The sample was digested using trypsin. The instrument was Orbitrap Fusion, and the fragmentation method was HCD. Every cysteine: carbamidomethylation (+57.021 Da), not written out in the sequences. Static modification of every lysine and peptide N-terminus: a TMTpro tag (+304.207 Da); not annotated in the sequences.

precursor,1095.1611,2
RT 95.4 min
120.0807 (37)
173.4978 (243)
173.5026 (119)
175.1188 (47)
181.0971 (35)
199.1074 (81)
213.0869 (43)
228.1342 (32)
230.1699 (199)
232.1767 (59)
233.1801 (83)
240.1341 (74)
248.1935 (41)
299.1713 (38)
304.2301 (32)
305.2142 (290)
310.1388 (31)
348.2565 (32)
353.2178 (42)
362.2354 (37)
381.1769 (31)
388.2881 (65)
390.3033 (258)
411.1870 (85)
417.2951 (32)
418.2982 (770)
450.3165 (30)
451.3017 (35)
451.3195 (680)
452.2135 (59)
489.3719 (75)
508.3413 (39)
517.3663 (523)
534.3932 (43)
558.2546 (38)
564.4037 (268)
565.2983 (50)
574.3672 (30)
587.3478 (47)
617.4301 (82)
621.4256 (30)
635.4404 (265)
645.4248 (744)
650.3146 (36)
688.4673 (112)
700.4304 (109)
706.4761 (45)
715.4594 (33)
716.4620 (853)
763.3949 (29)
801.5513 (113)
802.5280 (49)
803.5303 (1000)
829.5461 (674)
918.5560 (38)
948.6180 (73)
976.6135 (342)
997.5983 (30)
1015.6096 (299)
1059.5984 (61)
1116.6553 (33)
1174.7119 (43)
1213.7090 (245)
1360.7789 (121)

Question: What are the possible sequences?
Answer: LVQAIFPTPDPAALK, probability 99%

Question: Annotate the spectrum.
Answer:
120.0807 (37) F immonium
173.4978 (243) ?
173.5026 (119) ?
175.1188 (47) ?
181.0971 (35) int(PT-H2O)
199.1074 (81) int(PT)
213.0869 (43) int(PD)
228.1342 (32) int(VQ)
230.1699 (199) ?
232.1767 (59) ?
233.1801 (83) ?
240.1341 (74) int(PAA)
248.1935 (41) ?
299.1713 (38) int(VQA)
304.2301 (32) ?
305.2142 (290) cleaved tag
310.1388 (31) int(PDP)
348.2565 (32) ?
353.2178 (42) int(PAAL)
362.2354 (37) ?
381.1769 (31) int(PDPA)
388.2881 (65) ?
390.3033 (258) a(1)
411.1870 (85) int(PTPD)
417.2951 (32) ?
418.2982 (770) b(1)
450.3165 (30) ?
451.3017 (35) ?
451.3195 (680) y(1)
452.2135 (59) int(PDPAA)
489.3719 (75) a(2)
508.3413 (39) ?
517.3663 (523) b(2)
534.3932 (43) ?
558.2546 (38) ?
564.4037 (268) y(2)
565.2983 (50) int(PDPAAL)
574.3672 (30) ?
587.3478 (47) ?
617.4301 (82) a(3)
621.4256 (30) ?
635.4404 (265) y(3)
645.4248 (744) b(3)
650.3146 (36) ?
688.4673 (112) y(4)-H2O
700.4304 (109) ?
706.4761 (45) y(4)
715.4594 (33) ?
716.4620 (853) b(4)
763.3949 (29) ?
801.5513 (113) a(5)
802.5280 (49) ?
803.5303 (1000) y(5)
829.5461 (674) b(5)
918.5560 (38) y(6)
948.6180 (73) a(6)
976.6135 (342) b(6)
997.5983 (30) y(7)-H2O
1015.6096 (299) y(7)
1059.5984 (61) ?
1116.6553 (33) y(8)
1174.7119 (43) b(8)
1213.7090 (245) y(9)
1360.7789 (121) y(10)

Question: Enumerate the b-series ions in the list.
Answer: b1, b2, b3, b4, b5, b6 and b8.

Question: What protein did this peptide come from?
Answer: Histone lysine acetyltransferase CREBBP (Crebbp, Q6JHU9), residues 607 to 621 (not unique: other genes encoding it, 1).